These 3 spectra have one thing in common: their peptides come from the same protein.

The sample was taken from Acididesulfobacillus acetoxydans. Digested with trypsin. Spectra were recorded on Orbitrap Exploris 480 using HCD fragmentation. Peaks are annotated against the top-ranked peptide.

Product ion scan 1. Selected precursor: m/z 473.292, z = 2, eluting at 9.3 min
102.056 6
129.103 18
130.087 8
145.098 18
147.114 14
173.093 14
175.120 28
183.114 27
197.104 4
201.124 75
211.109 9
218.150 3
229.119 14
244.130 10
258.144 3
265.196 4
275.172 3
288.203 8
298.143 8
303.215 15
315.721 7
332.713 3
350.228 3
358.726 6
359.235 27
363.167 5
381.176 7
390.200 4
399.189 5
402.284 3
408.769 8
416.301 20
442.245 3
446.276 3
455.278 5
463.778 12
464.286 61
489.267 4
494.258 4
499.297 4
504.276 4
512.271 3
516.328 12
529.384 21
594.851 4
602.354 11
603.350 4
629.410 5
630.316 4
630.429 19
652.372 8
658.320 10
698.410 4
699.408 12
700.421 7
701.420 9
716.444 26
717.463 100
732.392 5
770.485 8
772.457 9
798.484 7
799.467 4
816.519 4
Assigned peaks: 175.12: y1, 303.22: y2, 416.30: y3, 529.38: y4, 265.20: y4++, 630.43: y5, 315.72: y5++, 717.46: y6, 359.24: y6++, 408.77: y7++, 229.12: b2, 350.23: y6-H2O++, 211.11: b2-H2O, 298.14: b3-H2O, 399.19: b4-H2O, 512.27: b5-H2O, 102.06: a1, 201.12: a2, 464.29: prec-H2O++
Best hit: EVSTLIKR
How sure: firm, 99%
Probable co-eluting peptide: TAAVIVDQK (2+), giving 147.11: y1, 173.09: b2, 244.13: b3, 275.17: y2, 390.20: y3, 489.27: y4, 602.35: y5, 701.42: y6, 772.46: y7

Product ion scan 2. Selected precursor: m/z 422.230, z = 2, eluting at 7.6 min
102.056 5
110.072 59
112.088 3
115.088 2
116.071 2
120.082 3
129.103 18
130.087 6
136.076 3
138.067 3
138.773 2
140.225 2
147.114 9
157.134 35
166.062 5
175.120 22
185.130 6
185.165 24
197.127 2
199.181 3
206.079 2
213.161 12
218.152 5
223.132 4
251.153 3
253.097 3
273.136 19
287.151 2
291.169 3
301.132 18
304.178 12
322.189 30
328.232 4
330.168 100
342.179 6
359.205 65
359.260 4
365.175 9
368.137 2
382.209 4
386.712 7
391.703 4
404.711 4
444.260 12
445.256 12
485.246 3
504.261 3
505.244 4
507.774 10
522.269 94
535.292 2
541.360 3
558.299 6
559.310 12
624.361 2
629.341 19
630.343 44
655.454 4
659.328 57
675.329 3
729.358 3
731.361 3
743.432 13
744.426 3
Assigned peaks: 175.12: y1, 359.21: y3, 522.27: y4, 659.33: y5, 330.17: y5++, 386.71: y6++, 185.13: b2, 322.19: b3, 342.18: y3-NH3, 504.26: y4-H2O, 505.24: y4-NH3, 304.18: b3-H2O, 157.13: a2, 251.15: internal-IH, 273.14: internal-HY-CO, 301.13: internal-HY, 110.07: imm H, 112.09: imm R-NH3, 136.08: imm Y
Best hit: AIHYPSR
How sure: firm, 99%

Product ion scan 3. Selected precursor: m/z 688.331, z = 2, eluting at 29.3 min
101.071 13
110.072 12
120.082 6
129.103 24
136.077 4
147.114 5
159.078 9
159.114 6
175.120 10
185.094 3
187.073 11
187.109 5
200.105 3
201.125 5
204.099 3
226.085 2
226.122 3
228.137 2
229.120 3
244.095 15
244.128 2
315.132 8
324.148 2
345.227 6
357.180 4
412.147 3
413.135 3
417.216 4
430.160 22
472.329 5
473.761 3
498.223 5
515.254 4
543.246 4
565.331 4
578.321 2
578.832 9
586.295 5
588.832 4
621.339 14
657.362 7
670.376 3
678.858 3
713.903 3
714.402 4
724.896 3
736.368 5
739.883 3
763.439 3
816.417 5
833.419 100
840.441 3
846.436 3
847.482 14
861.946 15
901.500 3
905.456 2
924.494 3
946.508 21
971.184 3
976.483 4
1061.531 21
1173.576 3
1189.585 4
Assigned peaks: 175.12: y1, 345.23: y3, 621.34: y5, 736.37: y6, 833.42: y7, 417.22: y7++, 946.51: y8, 473.76: y8++, 1061.53: y9, 1189.59: y10, 187.07: b2, 315.13: b3, 430.16: b4, 543.25: b5, 586.30: y10-H2O++, 412.15: b4-H2O, 413.14: b4-NH3, 159.08: a2, 515.25: a5, 200.11: internal-AQ, 201.13: internal-DL-CO, 229.12: internal-DL, 244.10: internal-QD, 357.18: internal-QDL, 101.07: imm Q, 120.08: imm F
Best hit: DAQDLPDFEGLR
How sure: firm, 99%

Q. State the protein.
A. AIR synthase related protein, C-terminal domain (DEACI_1918, A0A8S0WNE0).

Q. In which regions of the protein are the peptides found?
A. EVSTLIKR (553-560), DAQDLPDFEGLR (902-913), AIHYPSR (1040-1046).

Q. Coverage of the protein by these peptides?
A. covered=27; length=1321 residues; coverage=2%